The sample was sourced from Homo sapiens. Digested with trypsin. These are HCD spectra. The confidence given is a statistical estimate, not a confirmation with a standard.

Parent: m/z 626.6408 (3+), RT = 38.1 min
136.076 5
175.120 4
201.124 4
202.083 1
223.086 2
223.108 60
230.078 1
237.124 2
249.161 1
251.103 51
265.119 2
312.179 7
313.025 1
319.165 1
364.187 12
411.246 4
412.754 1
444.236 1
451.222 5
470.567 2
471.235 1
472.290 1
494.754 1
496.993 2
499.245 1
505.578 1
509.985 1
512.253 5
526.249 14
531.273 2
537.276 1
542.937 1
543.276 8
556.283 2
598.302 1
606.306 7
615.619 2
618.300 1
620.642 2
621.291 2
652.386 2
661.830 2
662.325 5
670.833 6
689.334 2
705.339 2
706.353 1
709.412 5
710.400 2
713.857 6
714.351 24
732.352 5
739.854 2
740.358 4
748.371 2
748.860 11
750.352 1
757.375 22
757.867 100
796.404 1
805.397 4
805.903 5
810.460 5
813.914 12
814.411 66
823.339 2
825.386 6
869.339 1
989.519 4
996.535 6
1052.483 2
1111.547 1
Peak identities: 175.12 (y1), 312.18 (y2), 411.25 (y3), 652.39 (y5), 709.41 (y6), 810.46 (y7), 996.54 (y9), 1111.55 (y10), 556.28 (y10(2+)), 670.83 (y12(2+)), 714.35 (y13(2+)), 757.87 (y14(2+)), 505.58 (y14(3+)), 814.41 (y15(2+)), 543.28 (y15(3+)), 251.10 (b2), 364.19 (b3), 451.22 (b4), 661.83 (y12-18(2+)), 662.33 (y12-17(2+)), 705.34 (y13-18(2+)), 748.86 (y14-18(2+)), 805.40 (y15-18(2+)), 805.90 (y15-17(2+)), 223.11 (a2), 620.64 (precursor-18(3+)), 201.12 (int(IS)), 136.08 (Imm-Y)
Proposed sequence: SYISSQTN(+0.98)GETGQLVHR (confidence 0.95)
Calculated mass: 1876.8915 Da
Mass error: +4.8 ppm
Share of listed intensity explained: 75%
From protein: Glycophorin-B (GYPB, P06028)
Organism: Homo sapiens
Neutral mass: 1876.901 Da
Stretches of unproven order: S1-Y2, Q6-T7, G9-E10, Q13-L14